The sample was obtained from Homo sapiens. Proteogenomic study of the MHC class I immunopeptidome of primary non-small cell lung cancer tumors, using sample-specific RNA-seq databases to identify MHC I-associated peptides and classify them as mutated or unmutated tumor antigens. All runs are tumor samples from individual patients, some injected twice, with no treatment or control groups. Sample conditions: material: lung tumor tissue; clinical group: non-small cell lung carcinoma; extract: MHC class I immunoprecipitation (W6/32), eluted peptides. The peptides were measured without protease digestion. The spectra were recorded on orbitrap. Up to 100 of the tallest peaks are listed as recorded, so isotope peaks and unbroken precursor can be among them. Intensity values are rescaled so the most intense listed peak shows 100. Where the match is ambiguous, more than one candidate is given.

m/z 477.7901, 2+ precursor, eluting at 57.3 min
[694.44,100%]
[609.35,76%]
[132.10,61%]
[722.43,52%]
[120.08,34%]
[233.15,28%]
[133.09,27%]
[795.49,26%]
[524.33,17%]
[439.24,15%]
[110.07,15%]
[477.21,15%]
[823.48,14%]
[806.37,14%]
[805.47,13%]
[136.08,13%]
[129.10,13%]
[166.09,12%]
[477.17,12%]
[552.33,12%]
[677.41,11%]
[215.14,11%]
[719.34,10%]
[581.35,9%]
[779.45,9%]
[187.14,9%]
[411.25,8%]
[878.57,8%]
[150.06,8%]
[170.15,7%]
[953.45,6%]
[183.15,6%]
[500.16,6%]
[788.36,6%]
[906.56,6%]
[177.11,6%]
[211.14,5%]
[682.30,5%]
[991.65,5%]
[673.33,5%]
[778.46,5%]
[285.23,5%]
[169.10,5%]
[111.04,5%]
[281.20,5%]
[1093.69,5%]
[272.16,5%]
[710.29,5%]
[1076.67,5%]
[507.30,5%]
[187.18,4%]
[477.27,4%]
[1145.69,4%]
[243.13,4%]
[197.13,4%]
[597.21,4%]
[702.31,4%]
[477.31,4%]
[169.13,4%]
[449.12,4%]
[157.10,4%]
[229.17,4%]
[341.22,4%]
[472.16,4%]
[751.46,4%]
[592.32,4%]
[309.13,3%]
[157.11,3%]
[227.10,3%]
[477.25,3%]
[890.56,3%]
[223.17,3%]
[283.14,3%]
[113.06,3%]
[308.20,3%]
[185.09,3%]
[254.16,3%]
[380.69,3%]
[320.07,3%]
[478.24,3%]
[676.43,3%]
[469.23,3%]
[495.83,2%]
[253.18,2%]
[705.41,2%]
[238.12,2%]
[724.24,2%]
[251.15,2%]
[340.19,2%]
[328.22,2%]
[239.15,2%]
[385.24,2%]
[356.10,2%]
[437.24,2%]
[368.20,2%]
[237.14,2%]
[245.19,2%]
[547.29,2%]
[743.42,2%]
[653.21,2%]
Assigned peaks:
* 132.10 = y1 +L
* 233.15 = y2 +T
* 254.16 = b2 +RP
* 368.20 = b3 +N
* 439.24 = b4 +A
* 552.33 = b5 +I
* 609.35 = b6 +G
* 722.43 = b7 +L
* 823.48 = b8 +T
* 215.14 = y2-H2O
* 328.22 = y3-H2O
* 385.24 = y4-H2O
* 237.14 = b2-NH3
* 592.32 = b6-NH3
* 705.41 = b7-NH3
* 805.47 = b8-H2O
* 411.25 = a4
* 524.33 = a5
* 581.35 = a6
* 694.44 = a7
* 795.49 = a8
* 272.16 = int(GLT)
* 283.14 = int(PNA)
Shortlist:
1) RPNAIGLTL - very strong
Calculated mass: 953.5658 Da
Bonds covered: 7 of 8
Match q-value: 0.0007
Species: Homo sapiens
Order not shown by the fragments: R1-P2